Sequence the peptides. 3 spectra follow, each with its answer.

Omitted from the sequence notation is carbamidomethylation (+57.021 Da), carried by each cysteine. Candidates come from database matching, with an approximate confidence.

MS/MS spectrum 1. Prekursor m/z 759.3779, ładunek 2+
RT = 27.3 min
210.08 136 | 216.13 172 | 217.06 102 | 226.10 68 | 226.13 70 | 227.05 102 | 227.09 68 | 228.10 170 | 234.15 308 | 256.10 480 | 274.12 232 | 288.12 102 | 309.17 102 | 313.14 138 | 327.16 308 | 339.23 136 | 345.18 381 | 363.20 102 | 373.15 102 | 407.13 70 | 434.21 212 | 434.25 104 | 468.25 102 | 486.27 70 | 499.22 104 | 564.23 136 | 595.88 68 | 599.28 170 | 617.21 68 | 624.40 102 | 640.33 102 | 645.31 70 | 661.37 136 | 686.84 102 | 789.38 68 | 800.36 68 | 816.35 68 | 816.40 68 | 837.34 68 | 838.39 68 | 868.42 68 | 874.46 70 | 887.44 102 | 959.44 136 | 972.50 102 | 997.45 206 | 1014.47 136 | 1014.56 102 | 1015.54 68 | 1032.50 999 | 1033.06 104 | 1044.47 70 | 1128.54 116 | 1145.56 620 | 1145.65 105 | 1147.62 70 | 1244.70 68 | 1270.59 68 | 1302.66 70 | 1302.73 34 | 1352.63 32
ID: ESGVINEQNIAESK - high
Fragment ions:
216.13 y_2-18
234.15 y_2
256.10 b_3-18
288.12 internal-AES
345.18 y_3-18
434.21 y_4
468.25 b_5-18
486.27 b_5
661.37 y_6
789.38 y_7
1014.47 y_9-18
1032.50 y_9
1128.54 y_10-17
1145.56 y_10

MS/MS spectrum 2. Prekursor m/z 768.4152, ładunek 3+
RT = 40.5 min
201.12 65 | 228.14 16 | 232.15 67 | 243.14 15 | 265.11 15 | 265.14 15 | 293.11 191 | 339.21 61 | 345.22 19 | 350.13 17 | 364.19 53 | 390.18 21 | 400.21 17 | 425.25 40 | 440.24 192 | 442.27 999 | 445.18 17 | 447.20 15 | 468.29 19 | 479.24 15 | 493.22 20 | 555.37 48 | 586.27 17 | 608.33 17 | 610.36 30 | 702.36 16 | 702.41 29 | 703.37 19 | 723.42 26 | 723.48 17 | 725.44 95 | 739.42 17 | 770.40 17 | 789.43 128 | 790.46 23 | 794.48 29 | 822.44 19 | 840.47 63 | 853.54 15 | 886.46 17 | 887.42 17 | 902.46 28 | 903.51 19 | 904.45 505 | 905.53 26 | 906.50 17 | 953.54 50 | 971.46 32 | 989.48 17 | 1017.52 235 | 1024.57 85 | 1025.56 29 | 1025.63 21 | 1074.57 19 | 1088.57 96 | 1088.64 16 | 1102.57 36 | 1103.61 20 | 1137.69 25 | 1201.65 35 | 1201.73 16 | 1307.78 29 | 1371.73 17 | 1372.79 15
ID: SIYEPLQTGLIAIDSM[Oxidation]IPIGR - very high
Fragment ions:
201.12 b_2
232.15 y_2
293.11 internal-YE
345.22 y_3
364.19 b_3
400.21 internal-LQTG
425.25 y_4-17
440.24 internal-PLQT
442.27 y_4
493.22 b_4
555.37 y_5
610.36 internal-PLQTGL
702.41 y_6
703.37 b_6
789.43 y_7
886.46 y_8-18
887.42 y_8-17
904.45 y_8
953.54 y_9-64
971.46 b_9-18
989.48 b_9
1017.52 y_9
1024.57 y_10-64
1025.56 y_10-64+i
1074.57 a_10
1088.57 y_10
1102.57 b_10
1201.65 y_11
1307.78 y_13-64
1371.73 y_13

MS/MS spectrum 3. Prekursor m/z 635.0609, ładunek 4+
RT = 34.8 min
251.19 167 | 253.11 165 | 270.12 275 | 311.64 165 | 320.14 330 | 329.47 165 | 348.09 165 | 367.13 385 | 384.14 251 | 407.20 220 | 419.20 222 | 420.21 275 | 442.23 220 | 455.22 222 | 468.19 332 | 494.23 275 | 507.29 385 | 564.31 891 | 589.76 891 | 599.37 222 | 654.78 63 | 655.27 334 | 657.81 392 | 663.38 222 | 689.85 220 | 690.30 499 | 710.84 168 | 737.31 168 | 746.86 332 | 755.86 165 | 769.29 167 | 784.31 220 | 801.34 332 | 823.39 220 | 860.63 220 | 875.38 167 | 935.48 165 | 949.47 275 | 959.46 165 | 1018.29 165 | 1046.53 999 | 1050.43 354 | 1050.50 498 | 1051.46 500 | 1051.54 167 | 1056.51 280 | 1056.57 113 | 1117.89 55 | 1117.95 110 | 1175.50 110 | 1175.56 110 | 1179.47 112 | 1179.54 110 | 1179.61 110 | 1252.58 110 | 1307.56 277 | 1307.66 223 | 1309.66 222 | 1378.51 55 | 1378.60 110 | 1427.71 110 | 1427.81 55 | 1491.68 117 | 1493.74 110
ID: SVEM[Oxidation]HHEALQEALPGDNVGFNVK - very high
Fragment ions:
384.14 internal-PGDN
442.23 internal-EALQ
507.29 y_4
564.31 y_5
589.76 b_10^2
663.38 y_6
737.31 b_6
823.39 b_15^2
949.47 y_9
1046.53 y_10
1050.50 b_9
1307.56 b_11
1378.60 b_12
1491.68 b_13

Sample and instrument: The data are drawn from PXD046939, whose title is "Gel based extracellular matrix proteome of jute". Sample from Corchorus olitorius. The study builds a reference extracellular matrix (cell wall) proteome of jute seedlings, the stem-rot-susceptible cultivar O-4. The ECM fraction was purified by mechanical disruption and CaCl2 extraction, checked for purity against crude extract and supernatants on 1-D gels, and gel bands of the enriched fraction were identified by LC-MS/MS in three biological replicates. Proteolysis: trypsin. Acquired on TripleTOF 6600.